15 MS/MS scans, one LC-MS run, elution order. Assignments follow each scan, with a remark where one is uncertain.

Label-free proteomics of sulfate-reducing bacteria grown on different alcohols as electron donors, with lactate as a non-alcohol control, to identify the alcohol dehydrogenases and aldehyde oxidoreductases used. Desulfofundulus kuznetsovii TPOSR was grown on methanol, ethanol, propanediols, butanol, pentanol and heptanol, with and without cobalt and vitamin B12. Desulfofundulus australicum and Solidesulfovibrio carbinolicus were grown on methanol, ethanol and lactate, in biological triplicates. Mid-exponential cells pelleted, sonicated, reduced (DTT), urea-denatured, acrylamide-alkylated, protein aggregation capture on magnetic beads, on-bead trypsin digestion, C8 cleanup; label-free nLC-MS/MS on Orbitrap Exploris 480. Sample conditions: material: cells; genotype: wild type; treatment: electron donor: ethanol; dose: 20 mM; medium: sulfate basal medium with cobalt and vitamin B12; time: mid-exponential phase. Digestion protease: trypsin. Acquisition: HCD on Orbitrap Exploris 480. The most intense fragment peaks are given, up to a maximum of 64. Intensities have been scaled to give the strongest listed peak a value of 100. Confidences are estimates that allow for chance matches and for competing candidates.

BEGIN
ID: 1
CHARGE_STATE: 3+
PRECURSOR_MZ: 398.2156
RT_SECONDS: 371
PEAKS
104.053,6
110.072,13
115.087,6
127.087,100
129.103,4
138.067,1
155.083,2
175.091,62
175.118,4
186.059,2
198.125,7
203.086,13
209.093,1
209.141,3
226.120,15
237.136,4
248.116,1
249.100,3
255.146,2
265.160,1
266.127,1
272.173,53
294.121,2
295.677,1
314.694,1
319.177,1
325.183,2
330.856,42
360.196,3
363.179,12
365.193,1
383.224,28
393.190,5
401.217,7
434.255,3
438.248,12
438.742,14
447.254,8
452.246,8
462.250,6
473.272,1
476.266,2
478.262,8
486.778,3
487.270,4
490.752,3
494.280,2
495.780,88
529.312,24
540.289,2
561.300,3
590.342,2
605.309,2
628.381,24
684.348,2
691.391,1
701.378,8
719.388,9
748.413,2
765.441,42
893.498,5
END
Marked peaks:
| m/z | ion |
|---|---|
| 175.118 | y(1) |
| 272.173 | y(2) |
| 401.217 | y(3) |
| 529.312 | y(4) |
| 265.160 | y(4)²⁺ |
| 628.381 | y(5) |
| 314.694 | y(5)²⁺ |
| 765.441 | y(6) |
| 383.224 | y(6)²⁺ |
| 893.498 | y(7) |
| 447.254 | y(7)²⁺ |
| 495.780 | y(8)²⁺ |
| 330.856 | y(8)³⁺ |
| 561.300 | y(9)²⁺ |
| 203.086 | b(2) |
| 255.146 | y(2)-NH3 |
| 748.413 | y(6)-NH3 |
| 438.248 | y(7)-H2O²⁺ |
| 438.742 | y(7)-NH3²⁺ |
| 486.778 | y(8)-H2O²⁺ |
| 487.270 | y(8)-NH3²⁺ |
| 175.091 | a(2) |
| 198.125 | internal-PQ-CO |
| 209.141 | internal-HV-CO |
| 226.120 | internal-PQ |
| 237.136 | internal-HV |
| 266.127 | internal-QH |
| 363.179 | internal-PQH |
| 365.193 | internal-QHV |
| 462.250 | internal-PQHV |
| 590.342 | internal-PQHVK |
| 719.388 | internal-PQHVKE |
| 104.053 | immonium M |
| 110.072 | immonium H |
Peptide candidates:
- AMPQHVKEPR (confidence 0.99)
Modified residues: none | Source protein: Dissimilatory-type sulfite reductase subunit alpha (dsrA, A0A4P6I528) | Neutral mass: 1191.625 Da | Order not shown by the fragments: none

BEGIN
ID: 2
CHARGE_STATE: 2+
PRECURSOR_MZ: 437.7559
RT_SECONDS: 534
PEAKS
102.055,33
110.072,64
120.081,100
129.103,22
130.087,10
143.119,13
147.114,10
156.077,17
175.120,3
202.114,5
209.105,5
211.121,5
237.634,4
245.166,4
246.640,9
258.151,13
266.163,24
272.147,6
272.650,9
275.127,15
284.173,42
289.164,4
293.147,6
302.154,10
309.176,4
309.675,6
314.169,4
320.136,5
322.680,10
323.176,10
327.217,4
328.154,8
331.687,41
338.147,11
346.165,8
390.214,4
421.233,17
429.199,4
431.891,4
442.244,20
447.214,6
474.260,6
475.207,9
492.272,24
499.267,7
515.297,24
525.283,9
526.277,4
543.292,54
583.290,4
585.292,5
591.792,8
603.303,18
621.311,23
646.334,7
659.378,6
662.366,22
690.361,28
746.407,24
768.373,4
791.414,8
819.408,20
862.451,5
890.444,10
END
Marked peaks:
| m/z | ion |
|---|---|
| 175.120 | y(1) |
| 659.378 | y(5) |
| 746.407 | y(6) |
| 102.055 | immonium E |
Peptide candidates:
- KSLEEIR (confidence 0.90)
Modified residues: none | Source protein: DNA-directed RNA polymerase subunit alpha (rpoA, A0A4P6HMG9) | Neutral mass: 873.497 Da | Order not shown by the fragments: L3-I6
Looks chimeric with: GLRDTFEAHHK [z=3] - y(1) 147.114, y(2) 284.173, b(3) 327.217, y(3) 421.233, b(4) 442.244, b(5) 543.292, y(5) 621.311, b(6) 690.361, y(6) 768.373

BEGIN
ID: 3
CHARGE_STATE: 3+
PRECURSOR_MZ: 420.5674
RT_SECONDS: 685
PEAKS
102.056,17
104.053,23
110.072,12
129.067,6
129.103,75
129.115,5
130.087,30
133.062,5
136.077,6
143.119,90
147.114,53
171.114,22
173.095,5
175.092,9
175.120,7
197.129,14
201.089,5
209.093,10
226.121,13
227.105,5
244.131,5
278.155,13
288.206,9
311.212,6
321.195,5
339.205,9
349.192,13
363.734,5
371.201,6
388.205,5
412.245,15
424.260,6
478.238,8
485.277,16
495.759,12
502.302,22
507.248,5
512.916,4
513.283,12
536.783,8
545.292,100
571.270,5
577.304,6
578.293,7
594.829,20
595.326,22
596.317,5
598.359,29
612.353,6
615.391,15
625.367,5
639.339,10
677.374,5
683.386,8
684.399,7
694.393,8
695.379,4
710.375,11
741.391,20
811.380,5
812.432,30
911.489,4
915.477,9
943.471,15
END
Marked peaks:
| m/z | ion |
|---|---|
| 147.114 | y(1) |
| 278.155 | y(2) |
| 349.192 | y(3) |
| 478.238 | y(4) |
| 577.304 | y(5) |
| 495.759 | y(8)²⁺ |
| 545.292 | y(9)²⁺ |
| 594.829 | y(10)²⁺ |
| 171.114 | b(2) |
| 683.386 | b(6) |
| 129.103 | y(1)-H2O |
| 130.087 | y(1)-NH3 |
| 536.783 | y(9)-NH3²⁺ |
| 143.119 | a(2) |
| 173.095 | internal-EA-CO |
| 201.089 | internal-EA |
| 513.283 | internal-VRQE |
| 102.056 | immonium E |
| 104.053 | immonium M |
| 129.115 | immonium R |
| 595.326 | y(10)²⁺ isotope |
Peptide candidates:
- AVVRQEVEAMK (confidence 0.99)
Modified residues: none | Source protein: Glutamate synthase (NADPH), homotetrameric (gltA, A0A4P6HJ32) | Neutral mass: 1258.680 Da | Order not shown by the fragments: R4-E6

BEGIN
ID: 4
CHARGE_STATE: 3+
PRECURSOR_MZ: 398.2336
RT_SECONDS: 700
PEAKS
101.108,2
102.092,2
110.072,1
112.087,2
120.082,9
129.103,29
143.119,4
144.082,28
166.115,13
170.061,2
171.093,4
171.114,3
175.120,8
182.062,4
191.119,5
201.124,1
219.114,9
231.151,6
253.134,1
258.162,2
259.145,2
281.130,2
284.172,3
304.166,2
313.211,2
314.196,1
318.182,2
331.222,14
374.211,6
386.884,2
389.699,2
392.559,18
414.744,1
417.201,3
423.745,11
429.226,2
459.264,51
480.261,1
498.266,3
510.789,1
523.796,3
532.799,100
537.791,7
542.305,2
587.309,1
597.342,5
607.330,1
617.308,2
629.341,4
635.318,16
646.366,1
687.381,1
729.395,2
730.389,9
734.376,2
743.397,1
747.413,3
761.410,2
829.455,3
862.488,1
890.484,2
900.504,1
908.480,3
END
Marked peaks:
| m/z | ion |
|---|---|
| 175.120 | y(1) |
| 331.222 | y(2) |
| 166.115 | y(2)²⁺ |
| 646.366 | y(5) |
| 747.413 | y(6) |
| 374.211 | y(6)²⁺ |
| 423.745 | y(7)²⁺ |
| 459.264 | y(8)²⁺ |
| 532.799 | y(9)²⁺ |
| 313.211 | y(2)-H2O |
| 314.196 | y(2)-NH3 |
| 429.226 | y(3)-NH3 |
| 542.305 | y(4)-NH3 |
| 629.341 | y(5)-NH3 |
| 730.389 | y(6)-NH3 |
| 829.455 | y(7)-NH3 |
| 414.744 | y(7)-H2O²⁺ |
| 523.796 | y(9)-H2O²⁺ |
| 258.162 | b(2)-H2O |
| 259.145 | b(2)-NH3 |
| 101.108 | a(1) |
| 392.559 | p-NH3³⁺ |
| 143.119 | internal-AV-CO |
| 171.114 | internal-AV |
| 191.119 | internal-FA-CO |
| 201.124 | internal-VT |
| 219.114 | internal-FA |
| 318.182 | internal-FAV |
| 417.201 | internal-TSID |
| 112.087 | immonium R-NH3 |
| 120.082 | immonium F |
Peptide candidates:
- KFAVTSIDRR (confidence 0.99)
Modified residues: none | Source protein: FMN-binding glutamate synthase family protein (C3Y92_08075, A0A4P6HPT4) | Neutral mass: 1191.679 Da | Order not shown by the fragments: S6-D8

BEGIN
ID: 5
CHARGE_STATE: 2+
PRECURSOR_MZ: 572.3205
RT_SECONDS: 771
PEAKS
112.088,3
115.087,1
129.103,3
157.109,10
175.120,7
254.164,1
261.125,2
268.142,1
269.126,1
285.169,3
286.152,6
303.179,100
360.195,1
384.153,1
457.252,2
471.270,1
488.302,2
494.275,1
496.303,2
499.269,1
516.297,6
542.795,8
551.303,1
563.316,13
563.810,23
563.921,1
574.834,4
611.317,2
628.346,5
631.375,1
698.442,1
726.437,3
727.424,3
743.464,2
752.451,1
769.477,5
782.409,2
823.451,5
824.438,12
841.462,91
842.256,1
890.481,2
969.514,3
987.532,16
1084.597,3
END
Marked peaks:
| m/z | ion |
|---|---|
| 175.120 | y(1) |
| 303.179 | y(2) |
| 628.346 | y(5) |
| 890.481 | y(7) |
| 987.532 | y(8) |
| 494.275 | y(8)²⁺ |
| 254.164 | b(2) |
| 516.297 | b(4) |
| 726.437 | b(6) |
| 841.462 | b(7) |
| 969.514 | b(8) |
| 157.109 | y(1)-H2O |
| 285.169 | y(2)-H2O |
| 286.152 | y(2)-NH3 |
| 611.317 | y(5)-NH3 |
| 499.269 | b(4)-NH3 |
| 823.451 | b(7)-H2O |
| 824.438 | b(7)-NH3 |
| 488.302 | a(4) |
| 698.442 | a(6) |
| 563.316 | p-H2O²⁺ |
| 563.810 | p-NH3²⁺ |
| 261.125 | internal-PY |
| 360.195 | internal-PYV |
| 112.088 | immonium R-NH3 |
Peptide candidates:
- RPYVPLDQR (confidence 0.99)
Modified residues: none | Source protein: Citrate synthase (gltA, A0A4P6HLZ2) | Neutral mass: 1142.626 Da | Order not shown by the fragments: Y3-V4, P5-L6

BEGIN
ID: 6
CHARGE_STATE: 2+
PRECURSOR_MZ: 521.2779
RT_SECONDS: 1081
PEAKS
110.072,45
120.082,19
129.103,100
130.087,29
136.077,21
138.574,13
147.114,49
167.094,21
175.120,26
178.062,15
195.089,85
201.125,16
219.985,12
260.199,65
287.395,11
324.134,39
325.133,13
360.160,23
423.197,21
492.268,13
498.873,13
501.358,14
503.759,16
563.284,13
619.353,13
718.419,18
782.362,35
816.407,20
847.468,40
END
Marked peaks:
| m/z | ion |
|---|---|
| 147.114 | y(1) |
| 260.199 | y(2) |
| 619.353 | y(5) |
| 718.419 | y(6) |
| 847.468 | y(7) |
| 195.089 | b(2) |
| 324.134 | b(3) |
| 423.197 | b(4) |
| 782.362 | b(7) |
| 129.103 | y(1)-H2O |
| 130.087 | y(1)-NH3 |
| 167.094 | a(2) |
| 360.160 | internal-EVM |
| 110.072 | immonium H |
Peptide candidates:
- GHEVMLDLK (confidence 0.99)
Modified residues: none | Source protein: Orotidine 5'-phosphate decarboxylase (pyrF, A0A4P6HJK1) | Neutral mass: 1040.541 Da | Order not shown by the fragments: G1-H2, M5-D7

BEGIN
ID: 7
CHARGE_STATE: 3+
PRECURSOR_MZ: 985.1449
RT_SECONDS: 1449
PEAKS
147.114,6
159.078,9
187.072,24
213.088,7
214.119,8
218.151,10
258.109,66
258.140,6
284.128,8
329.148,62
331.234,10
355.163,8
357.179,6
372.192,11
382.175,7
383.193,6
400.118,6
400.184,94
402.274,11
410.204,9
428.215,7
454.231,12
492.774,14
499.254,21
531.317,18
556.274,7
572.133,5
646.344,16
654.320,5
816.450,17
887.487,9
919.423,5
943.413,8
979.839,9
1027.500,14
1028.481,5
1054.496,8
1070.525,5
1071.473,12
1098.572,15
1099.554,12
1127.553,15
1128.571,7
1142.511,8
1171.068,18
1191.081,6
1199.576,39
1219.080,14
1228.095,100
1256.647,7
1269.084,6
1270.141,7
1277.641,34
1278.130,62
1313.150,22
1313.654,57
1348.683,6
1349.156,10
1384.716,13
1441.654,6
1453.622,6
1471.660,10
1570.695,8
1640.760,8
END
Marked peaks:
| m/z | ion |
|---|---|
| 147.114 | y(1) |
| 218.151 | y(2) |
| 331.234 | y(3) |
| 402.274 | y(4) |
| 531.317 | y(5) |
| 646.344 | y(6) |
| 816.450 | y(8) |
| 887.487 | y(9) |
| 492.774 | y(10)²⁺ |
| 1098.572 | y(11) |
| 1256.647 | y(13) |
| 1384.716 | y(15) |
| 1070.525 | y(22)²⁺ |
| 1127.553 | y(24)²⁺ |
| 1171.068 | y(25)²⁺ |
| 1199.576 | y(26)²⁺ |
| 1228.095 | y(27)²⁺ |
| 1277.641 | y(28)²⁺ |
| 1313.150 | y(29)²⁺ |
| 187.072 | b(2) |
| 258.109 | b(3) |
| 329.148 | b(4) |
| 400.184 | b(5) |
| 499.254 | b(6) |
| 556.274 | b(7) |
| 1027.500 | b(13) |
| 1441.654 | b(17) |
| 1640.760 | b(19) |
| 1191.081 | y(26)-NH3²⁺ |
| 1219.080 | y(27)-H2O²⁺ |
| 382.175 | b(5)-H2O |
| 919.423 | b(22)-H2O²⁺ |
| 159.078 | a(2) |
| 372.192 | a(5) |
| 213.088 | internal-PD |
| 214.119 | internal-AAA |
| 357.179 | internal-AGID |
| 454.231 | internal-PAGID |
| 1313.654 | y(29)²⁺ isotope |
Peptide candidates:
- DAAAAVGGSGGGRPDMAQAGGTNPAGIDEALAK (confidence 0.99)
Modified residues: none | Source protein: Alanine--tRNA ligase (alaS, A0A4P6HHZ8) | Neutral mass: 2952.413 Da | Order not shown by the fragments: D1-A2, G12-R13, P14-A17, G21-T22, G26-I27

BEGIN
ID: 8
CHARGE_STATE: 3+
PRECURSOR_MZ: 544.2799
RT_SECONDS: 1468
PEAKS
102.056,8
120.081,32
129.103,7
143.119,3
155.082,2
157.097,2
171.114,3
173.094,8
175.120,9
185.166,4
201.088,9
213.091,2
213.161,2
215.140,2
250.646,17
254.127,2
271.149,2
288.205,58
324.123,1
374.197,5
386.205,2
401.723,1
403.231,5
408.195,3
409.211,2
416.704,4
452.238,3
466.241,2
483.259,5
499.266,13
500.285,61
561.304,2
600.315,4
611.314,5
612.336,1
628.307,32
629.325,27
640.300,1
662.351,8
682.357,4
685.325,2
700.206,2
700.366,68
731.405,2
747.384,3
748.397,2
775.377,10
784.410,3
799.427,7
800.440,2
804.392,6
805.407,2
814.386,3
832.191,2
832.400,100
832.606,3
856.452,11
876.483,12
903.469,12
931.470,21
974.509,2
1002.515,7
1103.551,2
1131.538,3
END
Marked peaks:
| m/z | ion |
|---|---|
| 175.120 | y(1) |
| 288.205 | y(2) |
| 403.231 | y(3) |
| 500.285 | y(4) |
| 250.646 | y(4)²⁺ |
| 629.325 | y(5) |
| 700.366 | y(6) |
| 799.427 | y(7) |
| 856.452 | y(8) |
| 271.149 | b(2) |
| 499.266 | b(4) |
| 628.307 | b(5) |
| 775.377 | b(6) |
| 832.400 | b(7) |
| 416.704 | b(7)²⁺ |
| 931.470 | b(8) |
| 466.241 | b(8)²⁺ |
| 1002.515 | b(9) |
| 1131.538 | b(10) |
| 386.205 | y(3)-NH3 |
| 483.259 | y(4)-NH3 |
| 611.314 | y(5)-H2O |
| 682.357 | y(6)-H2O |
| 254.127 | b(2)-NH3 |
| 814.386 | b(7)-H2O |
| 408.195 | b(7)-NH3²⁺ |
| 600.315 | a(5) |
| 747.384 | a(6) |
| 903.469 | a(8) |
| 974.509 | a(9) |
| 1103.551 | a(10) |
| 129.103 | internal-GV-CO |
| 143.119 | internal-VA-CO |
| 157.097 | internal-GV |
| 171.114 | internal-VA |
| 173.094 | internal-AE-CO |
| 201.088 | internal-AE |
| 102.056 | immonium E |
| 120.081 | immonium F |
Peptide candidates:
- NRIDEFGVAEPDIR (confidence 0.99)
Modified residues: none | Source protein: Protein translocase subunit SecD (secD, A0A4P6HNP5) | Neutral mass: 1629.818 Da | Order not shown by the fragments: N1-R2, I3-D4

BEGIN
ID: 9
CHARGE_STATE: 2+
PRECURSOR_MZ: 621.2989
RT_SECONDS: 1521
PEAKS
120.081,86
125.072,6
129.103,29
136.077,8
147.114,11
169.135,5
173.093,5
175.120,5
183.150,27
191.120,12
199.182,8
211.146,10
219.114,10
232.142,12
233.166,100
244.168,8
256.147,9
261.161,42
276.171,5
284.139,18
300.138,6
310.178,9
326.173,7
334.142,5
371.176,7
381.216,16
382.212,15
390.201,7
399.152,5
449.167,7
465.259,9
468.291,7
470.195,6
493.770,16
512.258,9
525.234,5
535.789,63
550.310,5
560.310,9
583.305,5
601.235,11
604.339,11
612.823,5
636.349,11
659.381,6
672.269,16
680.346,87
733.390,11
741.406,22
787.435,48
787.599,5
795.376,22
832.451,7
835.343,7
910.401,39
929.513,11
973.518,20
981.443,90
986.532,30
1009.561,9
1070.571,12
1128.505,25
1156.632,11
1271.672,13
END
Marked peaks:
| m/z | ion |
|---|---|
| 147.114 | y(1) |
| 310.178 | y(2) |
| 381.216 | y(3) |
| 512.258 | y(4) |
| 680.346 | y(6) |
| 795.376 | y(7) |
| 910.401 | y(8) |
| 981.443 | y(9) |
| 1128.505 | y(10) |
| 261.161 | b(2) |
| 129.103 | y(1)-H2O |
| 233.166 | a(2) |
| 191.120 | internal-FA-CO |
| 219.114 | internal-FA |
| 300.138 | internal-PAM |
| 334.142 | internal-FAD |
| 371.176 | internal-PAMA |
| 399.152 | internal-ADDP |
| 449.167 | internal-FADD |
| 120.081 | immonium F |
| 136.077 | immonium Y |
Peptide candidates:
- LFADDPAMAYK (confidence 0.99)
Modified residues: none | Source protein: (Fe-S)-binding protein (C3Y92_09480, A0A4P6HN49) | Neutral mass: 1240.583 Da | Order not shown by the fragments: P6-A7
Looks chimeric with: ATPWGAVAVAGDK [z=2] - b(2) 173.093, y(4) 390.201, y(6) 560.310, y(7) 659.381, y(9) 787.435, y(10) 973.518, y(11) 1070.571

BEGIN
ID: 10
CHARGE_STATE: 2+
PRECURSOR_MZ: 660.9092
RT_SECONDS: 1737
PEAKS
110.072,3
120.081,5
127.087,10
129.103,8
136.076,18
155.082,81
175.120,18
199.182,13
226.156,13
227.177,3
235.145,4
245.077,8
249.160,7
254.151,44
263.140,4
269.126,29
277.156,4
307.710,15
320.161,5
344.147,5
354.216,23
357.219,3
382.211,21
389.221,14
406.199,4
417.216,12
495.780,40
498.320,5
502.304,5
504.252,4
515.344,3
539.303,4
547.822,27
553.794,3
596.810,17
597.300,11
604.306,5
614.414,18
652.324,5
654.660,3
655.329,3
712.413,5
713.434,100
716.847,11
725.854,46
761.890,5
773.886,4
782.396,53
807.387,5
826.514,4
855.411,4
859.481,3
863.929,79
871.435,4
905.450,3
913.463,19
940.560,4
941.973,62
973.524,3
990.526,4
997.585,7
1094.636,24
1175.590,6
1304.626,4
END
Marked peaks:
| m/z | ion |
|---|---|
| 175.120 | y(1) |
| 713.434 | y(7) |
| 357.219 | y(7)²⁺ |
| 826.514 | y(8) |
| 940.560 | y(9) |
| 997.585 | y(10) |
| 1094.636 | y(11) |
| 547.822 | y(11)²⁺ |
| 227.177 | b(2) |
| 539.303 | y(11)-NH3²⁺ |
| 199.182 | a(2) |
| 269.126 | internal-PGN |
| 382.211 | internal-LPGN |
Peptide candidates:
- LLPGNIPIAAVSR (confidence 0.99)
Modified residues: none | Source protein: (Fe-S)-binding protein (C3Y92_16725, A0A4P6I4A3) | Neutral mass: 1319.804 Da | Order not shown by the fragments: P7-S12
Looks chimeric with: PGVYLEESDNFDVALRR [z=3] - b(2) 155.082, b(3) 254.151, b(4) 417.216, y(4) 515.344, y(5) 614.414

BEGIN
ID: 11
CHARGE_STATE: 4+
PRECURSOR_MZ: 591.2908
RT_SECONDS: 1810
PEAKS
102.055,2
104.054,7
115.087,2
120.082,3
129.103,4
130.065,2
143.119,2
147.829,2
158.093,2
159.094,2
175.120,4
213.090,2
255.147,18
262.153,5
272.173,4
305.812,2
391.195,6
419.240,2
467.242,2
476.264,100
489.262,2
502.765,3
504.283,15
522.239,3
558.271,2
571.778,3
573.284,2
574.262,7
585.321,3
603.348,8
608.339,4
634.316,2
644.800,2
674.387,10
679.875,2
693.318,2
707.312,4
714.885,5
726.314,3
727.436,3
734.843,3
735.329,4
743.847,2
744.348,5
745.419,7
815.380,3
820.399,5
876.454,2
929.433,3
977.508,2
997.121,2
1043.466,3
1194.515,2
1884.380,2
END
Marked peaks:
| m/z | ion |
|---|---|
| 175.120 | y(1) |
| 262.153 | y(2) |
| 391.195 | y(3) |
| 504.283 | y(4) |
| 603.348 | y(5) |
| 674.387 | y(6) |
| 745.419 | y(7) |
| 876.454 | y(8) |
| 977.508 | y(9) |
| 489.262 | y(9)²⁺ |
| 158.093 | b(3)²⁺ |
| 558.271 | b(5) |
| 744.348 | b(6) |
| 815.380 | b(7) |
| 929.433 | b(8) |
| 1043.466 | b(9) |
| 522.239 | b(9)²⁺ |
| 571.778 | b(10)²⁺ |
| 693.318 | b(13)²⁺ |
| 743.847 | b(14)²⁺ |
| 573.284 | y(11)-H2O²⁺ |
| 734.843 | b(14)-H2O²⁺ |
| 735.329 | b(14)-NH3²⁺ |
| 102.055 | immonium E |
| 104.054 | immonium M |
| 159.094 | immonium W |
Peptide candidates:
- TGRNEWANNVGGETMAAVIESR (confidence 0.99)
Modified residues: none | Source protein: Aldehyde ferredoxin oxidoreductase (C3Y92_00790, A0A4V0YQC8) | Neutral mass: 2361.134 Da | Order not shown by the fragments: T1-R3, N4-E5, G11-E13

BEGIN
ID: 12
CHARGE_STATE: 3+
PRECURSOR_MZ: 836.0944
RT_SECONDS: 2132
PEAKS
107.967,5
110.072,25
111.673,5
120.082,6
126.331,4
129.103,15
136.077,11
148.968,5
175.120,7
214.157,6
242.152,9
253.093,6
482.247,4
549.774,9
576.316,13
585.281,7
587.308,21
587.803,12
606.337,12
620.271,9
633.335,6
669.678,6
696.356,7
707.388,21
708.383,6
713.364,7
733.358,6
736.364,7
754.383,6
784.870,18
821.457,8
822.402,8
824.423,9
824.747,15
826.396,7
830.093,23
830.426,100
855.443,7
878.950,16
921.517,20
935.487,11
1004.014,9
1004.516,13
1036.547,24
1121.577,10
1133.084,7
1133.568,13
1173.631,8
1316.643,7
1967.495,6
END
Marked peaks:
| m/z | ion |
|---|---|
| 175.120 | y(1) |
| 606.337 | y(5) |
| 707.388 | y(6) |
| 921.517 | y(8) |
| 1036.547 | y(9) |
| 587.308 | y(10)²⁺ |
| 696.356 | y(12)²⁺ |
| 822.402 | y(14)²⁺ |
| 878.950 | y(15)²⁺ |
| 935.487 | y(16)²⁺ |
| 1004.014 | y(17)²⁺ |
| 242.152 | b(2) |
| 620.271 | b(5)-NH3 |
| 733.358 | b(6)-NH3 |
| 549.774 | b(9)-NH3²⁺ |
| 585.281 | b(10)-NH3²⁺ |
| 1316.643 | b(11)-NH3 |
| 784.870 | b(13)-NH3²⁺ |
| 214.157 | a(2) |
| 830.093 | p-H2O³⁺ |
| 830.426 | p-NH3³⁺ |
| 253.093 | internal-HD |
| 110.072 | immonium H |
| 120.082 | immonium F |
| 1004.516 | y(17)²⁺ isotope |
Peptide candidates:
- QLEEHILHDAFHDTLTGLFNR (confidence 0.99)
Modified residues: none | Source protein: Diguanylate cyclase (C3Y92_14090, A0A4P6HQU7) | Neutral mass: 2505.261 Da | Order not shown by the fragments: Q1-L2, H8-D9, A10-F11, T14-L15, G17-N20

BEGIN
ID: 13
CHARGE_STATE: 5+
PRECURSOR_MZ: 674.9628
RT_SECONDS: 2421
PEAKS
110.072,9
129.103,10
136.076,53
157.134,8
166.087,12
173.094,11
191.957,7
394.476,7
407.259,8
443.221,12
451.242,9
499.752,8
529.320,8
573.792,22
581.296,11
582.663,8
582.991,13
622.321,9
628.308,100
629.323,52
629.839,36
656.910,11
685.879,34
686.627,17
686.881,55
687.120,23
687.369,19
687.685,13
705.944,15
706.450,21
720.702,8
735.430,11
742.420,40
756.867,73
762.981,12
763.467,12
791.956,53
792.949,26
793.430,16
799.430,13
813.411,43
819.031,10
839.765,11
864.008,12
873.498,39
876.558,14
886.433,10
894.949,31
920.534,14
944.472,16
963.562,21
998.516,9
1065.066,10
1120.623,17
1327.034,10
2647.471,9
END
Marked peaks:
| m/z | ion |
|---|---|
| 451.242 | y(3) |
| 793.430 | y(6) |
| 1120.623 | y(9) |
| 685.879 | y(11)²⁺ |
| 742.420 | y(12)²⁺ |
| 791.956 | y(13)²⁺ |
| 873.498 | y(14)²⁺ |
| 582.663 | y(14)³⁺ |
| 628.308 | b(6) |
| 573.792 | b(12)²⁺ |
| 622.321 | b(13)²⁺ |
| 756.867 | b(16)²⁺ |
| 813.411 | b(17)²⁺ |
| 894.949 | b(18)²⁺ |
| 944.472 | b(19)²⁺ |
| 886.433 | b(18)-NH3²⁺ |
| 110.072 | immonium H |
| 136.076 | immonium Y |
Peptide candidates:
- LRGEGDPGLHGGPPGDLYVILHVEVDKVFER (confidence 0.90)
Modified residues: none | Source protein: Chaperone protein DnaJ (dnaJ, A0A4P6HJZ5) | Neutral mass: 3369.778 Da | Order not shown by the fragments: L1-D6, P7-G12, P14-D16, L21-H22, V23-V25, D26-V28, F29-R31

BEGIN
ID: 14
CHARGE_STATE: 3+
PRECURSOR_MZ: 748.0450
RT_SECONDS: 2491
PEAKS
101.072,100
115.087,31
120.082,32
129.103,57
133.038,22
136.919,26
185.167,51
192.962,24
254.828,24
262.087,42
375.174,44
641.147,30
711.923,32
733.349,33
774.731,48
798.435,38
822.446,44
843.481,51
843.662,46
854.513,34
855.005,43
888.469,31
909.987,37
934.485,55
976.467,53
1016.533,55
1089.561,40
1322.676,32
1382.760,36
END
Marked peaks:
| m/z | ion |
|---|---|
| 976.467 | y(9) |
| 1089.561 | y(10) |
| 934.485 | y(17)²⁺ |
| 262.087 | b(2) |
| 375.174 | b(3) |
| 101.072 | immonium Q |
Peptide candidates:
- M(ox)NIGQILETHLGWAGMELGR (confidence 0.60)
- another sequence or form (confidence 0.40)
Neutral mass: 2241.113 Da

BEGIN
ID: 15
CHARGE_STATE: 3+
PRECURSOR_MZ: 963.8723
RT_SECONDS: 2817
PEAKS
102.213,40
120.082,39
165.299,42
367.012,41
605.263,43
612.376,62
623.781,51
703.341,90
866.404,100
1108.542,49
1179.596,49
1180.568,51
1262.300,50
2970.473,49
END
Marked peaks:
| m/z | ion |
|---|---|
| 703.341 | y(7) |
| 866.404 | y(8) |
| 1108.542 | y(10) |
| 612.376 | b(6) |
Peptide candidates:
- IKVAEAPPGPPVLQTLVAELYGPTDASR (confidence 0.60)
- another sequence or form (confidence 0.40)
Neutral mass: 2888.595 Da